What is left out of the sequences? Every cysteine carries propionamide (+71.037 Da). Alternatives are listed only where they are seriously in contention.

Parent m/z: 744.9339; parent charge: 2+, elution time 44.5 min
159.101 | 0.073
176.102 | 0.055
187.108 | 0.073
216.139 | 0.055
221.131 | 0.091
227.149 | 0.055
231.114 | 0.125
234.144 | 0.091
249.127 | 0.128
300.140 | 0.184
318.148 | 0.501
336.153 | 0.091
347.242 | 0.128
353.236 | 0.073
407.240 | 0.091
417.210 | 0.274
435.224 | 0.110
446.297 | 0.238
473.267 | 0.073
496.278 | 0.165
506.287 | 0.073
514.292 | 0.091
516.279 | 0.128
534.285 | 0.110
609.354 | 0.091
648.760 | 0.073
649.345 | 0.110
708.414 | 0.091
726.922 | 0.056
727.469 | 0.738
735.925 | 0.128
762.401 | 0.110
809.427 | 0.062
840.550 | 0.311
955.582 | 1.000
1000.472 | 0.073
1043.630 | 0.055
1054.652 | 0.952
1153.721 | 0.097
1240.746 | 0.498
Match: FTSVVDLPAIVLSK - 99%
Calculated mass: 1487.8599 Da; Error: -4.5 ppm; Species: Dicentrarchus labrax; Order taken from the database: F1-T2, P8-I10, V11-L12, S13-K14
Ions assigned: 187.11 [int. SV], 221.13 [a2], 231.11 [b2-H2O], 234.14 [y2], 249.13 [b2], 318.15 [b3-H2O], 336.15 [b3], 417.21 [b4-H2O], 435.22 [b4], 446.30 [y4], 516.28 [b5-H2O], 534.29 [b5], 727.47 [y7], 735.93 [prec-H2O(2+)], 762.40 [b7], 840.55 [y8], 955.58 [y9], 1054.65 [y10], 1153.72 [y11], 1240.75 [y12]

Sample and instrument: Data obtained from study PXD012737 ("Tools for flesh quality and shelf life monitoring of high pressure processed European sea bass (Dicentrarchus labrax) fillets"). The sample was prepared from Dicentrarchus labrax. Sample details: run type: pooled QC. The protein sample was treated with trypsin for digestion. Measurements were performed with TripleTOF 5600 as the instrument.